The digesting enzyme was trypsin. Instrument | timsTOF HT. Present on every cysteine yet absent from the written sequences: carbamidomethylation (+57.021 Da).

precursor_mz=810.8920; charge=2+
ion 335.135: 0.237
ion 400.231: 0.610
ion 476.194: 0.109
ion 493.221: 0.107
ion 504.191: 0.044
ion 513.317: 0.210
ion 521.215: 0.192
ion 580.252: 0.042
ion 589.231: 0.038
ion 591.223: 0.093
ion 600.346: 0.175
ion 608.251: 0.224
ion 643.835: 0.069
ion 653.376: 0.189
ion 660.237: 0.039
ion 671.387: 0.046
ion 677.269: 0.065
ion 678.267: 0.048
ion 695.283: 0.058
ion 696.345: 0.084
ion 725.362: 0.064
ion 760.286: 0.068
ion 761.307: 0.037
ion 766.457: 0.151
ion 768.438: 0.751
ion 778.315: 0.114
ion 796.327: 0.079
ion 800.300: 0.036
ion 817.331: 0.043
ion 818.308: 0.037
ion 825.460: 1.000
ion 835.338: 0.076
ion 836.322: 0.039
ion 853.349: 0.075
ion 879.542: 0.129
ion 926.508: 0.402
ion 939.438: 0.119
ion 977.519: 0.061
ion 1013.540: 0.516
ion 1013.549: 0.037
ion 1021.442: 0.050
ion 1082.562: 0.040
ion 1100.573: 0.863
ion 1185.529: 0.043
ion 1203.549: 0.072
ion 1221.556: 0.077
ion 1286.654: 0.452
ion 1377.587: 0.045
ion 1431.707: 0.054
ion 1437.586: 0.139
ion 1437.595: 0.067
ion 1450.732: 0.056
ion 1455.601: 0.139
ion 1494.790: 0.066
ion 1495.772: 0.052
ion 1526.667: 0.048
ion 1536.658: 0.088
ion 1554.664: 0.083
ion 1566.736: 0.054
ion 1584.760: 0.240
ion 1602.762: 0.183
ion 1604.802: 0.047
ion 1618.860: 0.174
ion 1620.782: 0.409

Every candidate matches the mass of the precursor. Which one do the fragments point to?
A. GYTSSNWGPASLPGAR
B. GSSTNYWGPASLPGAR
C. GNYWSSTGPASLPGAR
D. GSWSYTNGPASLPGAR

GNYWSSTGPASLPGAR, choice C. Totals of matched b and y ions: 10 for A, 10 for B, 20 for C and 10 for D.

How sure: near certain, 99%
Interpreted peaks: 335.135 = b3+, 400.231 = y4+, 493.221 = a4+, 504.191 = b4-NH3+, 513.317 = y5+, 521.215 = b4+, 580.252 = a5+, 591.223 = b5-NH3+, 600.346 = y6+, 608.251 = b5+, 643.835 = y13++, 653.376 = y7-H2O+, 671.387 = y7+, 677.269 = b6-H2O+, 678.267 = b6-H2O+ 13C, 695.283 = b6+, 725.362 = y14++, 768.438 = y8+, 778.315 = b7-H2O+, 796.327 = b7+, 825.460 = y9+, 835.338 = b8-H2O+, 836.322 = b8-NH3+, 853.349 = b8+, 926.508 = y10+, 1013.540 = y11+, 1021.442 = b10+, 1082.562 = y12-H2O+, 1100.573 = y12+, 1203.549 = b12-H2O+, 1221.556 = b12+, 1286.654 = y13+, 1431.707 = y14-H2O+, 1620.782 = prec+